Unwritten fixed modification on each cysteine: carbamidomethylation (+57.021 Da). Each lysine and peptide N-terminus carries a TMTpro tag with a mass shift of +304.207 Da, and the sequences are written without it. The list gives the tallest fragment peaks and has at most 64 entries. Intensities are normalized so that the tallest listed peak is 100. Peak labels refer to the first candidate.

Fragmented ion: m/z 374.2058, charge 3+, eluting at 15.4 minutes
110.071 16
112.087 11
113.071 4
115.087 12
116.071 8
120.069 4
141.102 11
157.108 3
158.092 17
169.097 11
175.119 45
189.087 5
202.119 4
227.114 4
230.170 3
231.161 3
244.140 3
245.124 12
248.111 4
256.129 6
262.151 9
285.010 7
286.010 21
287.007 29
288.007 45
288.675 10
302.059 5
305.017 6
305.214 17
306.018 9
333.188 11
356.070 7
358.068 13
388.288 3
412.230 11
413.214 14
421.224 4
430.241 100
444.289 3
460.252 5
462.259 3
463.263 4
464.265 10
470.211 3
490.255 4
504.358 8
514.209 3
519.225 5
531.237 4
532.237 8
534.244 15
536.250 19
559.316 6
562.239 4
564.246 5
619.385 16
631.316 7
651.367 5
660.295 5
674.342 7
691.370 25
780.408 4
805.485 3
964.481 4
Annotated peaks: 175.119 = y1 | 262.151 = y2 | 333.188 = y3 | 430.241 = y4 | 660.295 = y6 | 231.161 = b1++ | 288.675 = b2++ | 691.370 = b3 | 157.108 = y1-H2O | 158.092 = y1-NH3 | 244.140 = y2-H2O | 245.124 = y2-NH3 | 412.230 = y4-H2O | 413.214 = y4-NH3 | 559.316 = b2-NH3 | 674.342 = b3-NH3 | 421.224 = b5-H2O++ | 141.102 = internal PA-CO | 169.097 = internal PA | 256.129 = internal PAS | 112.087 = imm. R-NH3 | 305.214 = tag ion
Top candidate: RDDPASR (0.99)
Mods: only the fixed ones | Chemical formula: C39[13C]7H78N14[15N]2O16 | Calculated mass: 1119.5957 Da | Mass error: -0.1 ppm | Bond coverage: 6 of 6 | Organism: Mus musculus | Precursor neutral mass: 1119.596 Da

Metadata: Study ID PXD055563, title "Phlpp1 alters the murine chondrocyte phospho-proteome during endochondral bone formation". Taxon: Mus musculus. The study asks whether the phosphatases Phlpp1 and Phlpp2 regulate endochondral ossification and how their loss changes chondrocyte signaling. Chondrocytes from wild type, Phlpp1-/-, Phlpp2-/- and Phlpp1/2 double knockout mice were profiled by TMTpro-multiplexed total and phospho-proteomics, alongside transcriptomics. Digestion of the proteins employed trypsin. The mass spectrometer was Orbitrap Fusion Lumos.